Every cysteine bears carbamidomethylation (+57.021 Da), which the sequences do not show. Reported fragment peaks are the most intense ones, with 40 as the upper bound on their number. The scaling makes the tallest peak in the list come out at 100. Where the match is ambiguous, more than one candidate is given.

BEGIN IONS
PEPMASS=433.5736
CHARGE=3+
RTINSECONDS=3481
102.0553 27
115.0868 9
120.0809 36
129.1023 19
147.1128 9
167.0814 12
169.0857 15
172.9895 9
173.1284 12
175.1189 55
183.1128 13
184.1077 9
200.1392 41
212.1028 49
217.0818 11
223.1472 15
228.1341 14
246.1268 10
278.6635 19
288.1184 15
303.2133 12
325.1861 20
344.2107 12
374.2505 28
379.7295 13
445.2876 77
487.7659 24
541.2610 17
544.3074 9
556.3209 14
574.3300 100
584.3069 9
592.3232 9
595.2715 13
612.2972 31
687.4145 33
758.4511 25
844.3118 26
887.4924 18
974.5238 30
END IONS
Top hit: PNLSAALEEAKR (0.99)
PTMs: none | Molecular formula: C55H95N17O19 | Theoretical neutral mass: 1297.6990 Da | Error: -0.0 ppm | Explained intensity: 31% | Bond coverage: 6 of 11 | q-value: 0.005 | Order taken from the database: P1-N2, A5-E9
Ions assigned:
| m/z | ion |
|---|---|
| 102.06 | Imm-E |
| 175.12 | y1 |
| 184.11 | a2 |
| 212.10 | b2 |
| 303.21 | y2 |
| 325.19 | b3 |
| 374.25 | y3 |
| 487.77 | y9 2+ |
| 544.31 | y10 2+ |
| 592.32 | y11-H2O 2+ |
| 887.49 | y8 |
| 974.52 | y9 |

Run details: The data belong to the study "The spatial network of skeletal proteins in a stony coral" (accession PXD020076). Sample from Stylophora pistillata. Sample conditions: material: skeleton (cleaned skeletal powder); treatment: BS3 cross-linking; extract: EDTA-insoluble skeletal organic matrix. Protease: trypsin. Spectrometer: Q Exactive HF.